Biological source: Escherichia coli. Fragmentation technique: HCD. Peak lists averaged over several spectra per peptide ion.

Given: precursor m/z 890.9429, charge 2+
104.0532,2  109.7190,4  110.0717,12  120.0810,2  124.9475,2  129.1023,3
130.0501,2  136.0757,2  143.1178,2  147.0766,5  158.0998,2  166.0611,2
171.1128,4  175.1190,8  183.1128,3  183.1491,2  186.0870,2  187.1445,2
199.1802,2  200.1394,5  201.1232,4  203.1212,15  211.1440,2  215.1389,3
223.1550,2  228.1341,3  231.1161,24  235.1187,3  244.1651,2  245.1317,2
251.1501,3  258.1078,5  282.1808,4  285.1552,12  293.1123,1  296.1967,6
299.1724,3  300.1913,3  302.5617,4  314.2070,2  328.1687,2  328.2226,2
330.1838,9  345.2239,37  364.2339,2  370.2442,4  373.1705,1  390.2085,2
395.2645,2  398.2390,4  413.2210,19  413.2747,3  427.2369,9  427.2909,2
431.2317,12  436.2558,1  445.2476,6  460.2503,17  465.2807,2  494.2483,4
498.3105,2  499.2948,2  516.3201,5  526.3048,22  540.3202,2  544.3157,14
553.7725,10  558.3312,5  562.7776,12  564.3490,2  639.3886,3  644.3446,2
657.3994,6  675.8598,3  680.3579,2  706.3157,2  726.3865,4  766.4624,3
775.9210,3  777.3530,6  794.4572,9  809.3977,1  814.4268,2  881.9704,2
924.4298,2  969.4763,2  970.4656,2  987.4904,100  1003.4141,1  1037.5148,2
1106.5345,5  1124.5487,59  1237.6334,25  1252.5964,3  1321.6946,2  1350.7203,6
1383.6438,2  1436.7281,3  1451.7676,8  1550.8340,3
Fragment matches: 147.0766 -> y1+ | 680.3579 -> y5+ | 809.3977 -> y6+ | 924.4298 -> y7+ | 1037.5148 -> y8+ | 1252.5964 -> y10+ | 1383.6438 -> y11+ | 171.1128 -> b2+ | 285.1552 -> b3+ | 398.2390 -> b4+ | 130.0501 -> y1-NH3+ | 258.1078 -> y2-H2O+ | 143.1178 -> a2+ | 370.2442 -> a4+ | 104.0532 -> immonium M | 136.0757 -> immonium Y
Proposed peptide: VANLMNTLDEKLYEQ (confidence 90%)
Modified residues: none
Calculated mass: 1779.8713 Da
Order not shown by the fragments: V1-A2, N6-T7, K11-E14